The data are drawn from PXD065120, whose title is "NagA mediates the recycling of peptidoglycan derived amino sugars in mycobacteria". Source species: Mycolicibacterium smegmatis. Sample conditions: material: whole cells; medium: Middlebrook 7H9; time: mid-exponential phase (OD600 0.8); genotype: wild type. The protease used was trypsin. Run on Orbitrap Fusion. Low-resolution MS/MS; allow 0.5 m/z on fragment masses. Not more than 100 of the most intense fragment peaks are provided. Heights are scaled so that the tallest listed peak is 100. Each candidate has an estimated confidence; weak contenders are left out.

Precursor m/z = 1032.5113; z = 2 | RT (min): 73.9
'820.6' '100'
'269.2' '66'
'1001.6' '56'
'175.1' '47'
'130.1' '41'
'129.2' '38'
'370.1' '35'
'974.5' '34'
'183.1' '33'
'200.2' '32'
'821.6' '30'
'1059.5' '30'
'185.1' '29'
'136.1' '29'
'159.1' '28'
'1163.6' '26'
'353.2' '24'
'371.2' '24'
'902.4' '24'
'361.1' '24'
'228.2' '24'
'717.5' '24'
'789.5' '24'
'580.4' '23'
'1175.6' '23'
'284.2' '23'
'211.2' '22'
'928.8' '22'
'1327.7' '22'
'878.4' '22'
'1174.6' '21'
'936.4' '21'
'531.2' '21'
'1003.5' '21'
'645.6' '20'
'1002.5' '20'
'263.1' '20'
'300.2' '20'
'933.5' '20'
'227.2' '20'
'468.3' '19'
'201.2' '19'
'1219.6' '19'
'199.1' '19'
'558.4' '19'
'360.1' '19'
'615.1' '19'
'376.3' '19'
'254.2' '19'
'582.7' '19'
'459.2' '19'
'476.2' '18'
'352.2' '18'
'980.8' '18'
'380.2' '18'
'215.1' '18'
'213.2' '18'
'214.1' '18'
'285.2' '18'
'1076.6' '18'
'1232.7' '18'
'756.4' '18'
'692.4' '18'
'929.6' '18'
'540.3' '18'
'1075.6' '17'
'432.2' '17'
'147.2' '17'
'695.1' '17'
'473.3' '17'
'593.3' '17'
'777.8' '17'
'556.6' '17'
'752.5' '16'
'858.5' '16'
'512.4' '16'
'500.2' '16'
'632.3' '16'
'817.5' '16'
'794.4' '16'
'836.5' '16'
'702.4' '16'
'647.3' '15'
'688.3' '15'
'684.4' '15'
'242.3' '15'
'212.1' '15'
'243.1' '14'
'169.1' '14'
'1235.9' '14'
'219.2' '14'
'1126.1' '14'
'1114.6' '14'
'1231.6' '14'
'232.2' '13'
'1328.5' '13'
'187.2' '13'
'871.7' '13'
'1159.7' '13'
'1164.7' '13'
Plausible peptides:
#1 MHTLGMDFVPDPIHAGGLR - fairly high
PTMs: none
Elemental formula: C91H142N26O25S2
Monoisotopic mass: 2063.0081 Da
Precursor error: -0.0 ppm
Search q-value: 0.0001
Source protein: tryptophan synthase (MSMEI_3224, I7G1M3)
Residues the ladder does not order: M1-H2, L4-G5, M6-F8, V9-P10, P12-H14, A15-L18
Assigned peaks: y1 = 175.1; b2 = 269.2; b3-H2O = 352.2; b3 = 370.1; y9^2 = 468.3; y5 = 473.3; a5 = 512.4; b5 = 540.3; y8 = 820.6; y8 iso1 = 821.6; b8 = 933.5